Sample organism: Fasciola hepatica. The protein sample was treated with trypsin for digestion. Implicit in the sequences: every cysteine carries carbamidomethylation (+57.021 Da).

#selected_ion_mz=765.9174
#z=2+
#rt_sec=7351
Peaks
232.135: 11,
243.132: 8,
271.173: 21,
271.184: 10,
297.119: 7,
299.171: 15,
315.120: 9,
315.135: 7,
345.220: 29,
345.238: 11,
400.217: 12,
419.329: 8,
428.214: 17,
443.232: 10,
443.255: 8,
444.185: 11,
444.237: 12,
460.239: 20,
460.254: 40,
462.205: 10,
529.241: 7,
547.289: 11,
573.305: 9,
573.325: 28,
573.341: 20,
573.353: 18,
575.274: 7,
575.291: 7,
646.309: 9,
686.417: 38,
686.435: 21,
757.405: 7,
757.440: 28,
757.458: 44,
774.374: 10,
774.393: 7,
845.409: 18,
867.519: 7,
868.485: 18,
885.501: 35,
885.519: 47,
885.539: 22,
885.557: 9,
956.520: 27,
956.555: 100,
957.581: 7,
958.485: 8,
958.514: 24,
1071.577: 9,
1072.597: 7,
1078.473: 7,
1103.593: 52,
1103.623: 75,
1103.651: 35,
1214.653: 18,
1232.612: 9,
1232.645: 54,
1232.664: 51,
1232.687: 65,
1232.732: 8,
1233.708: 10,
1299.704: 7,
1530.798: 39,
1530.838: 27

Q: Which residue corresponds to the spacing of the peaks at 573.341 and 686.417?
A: The peaks are 113.076 apart, matching leucine or isoleucine (L/I) with residue mass 113.084.

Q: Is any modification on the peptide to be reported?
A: No, none to report.

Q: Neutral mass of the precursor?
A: The calculation (m/z − 1.00728) × 2 returns 1529.820 Da.

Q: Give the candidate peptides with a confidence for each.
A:
1. GGAIEFAQALIDLGR (prob. 0.99)

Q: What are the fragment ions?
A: 956.555 is y9, 1103.623 is y10, 1232.664 is y11, 885.519 is y8, 757.458 is y7, 460.254 is y4, 686.417 is y6, 345.220 is y3, 573.341 is y5, 845.409 is b9, 1214.653 is y11-H2O, 868.485 is y8-NH3, 428.214 is b5, 299.171 is b4, 400.217 is a5, 547.289 is a6, 774.374 is b8, 443.232 is y4-NH3, 1071.577 is b11, 646.309 is b7, 443.255 is y8 2+, 243.132 is internal-IE, 958.485 is b10, 1299.704 is b13, 757.405 is precursor-NH3 2+, 575.274 is b6, 867.519 is y8-H2O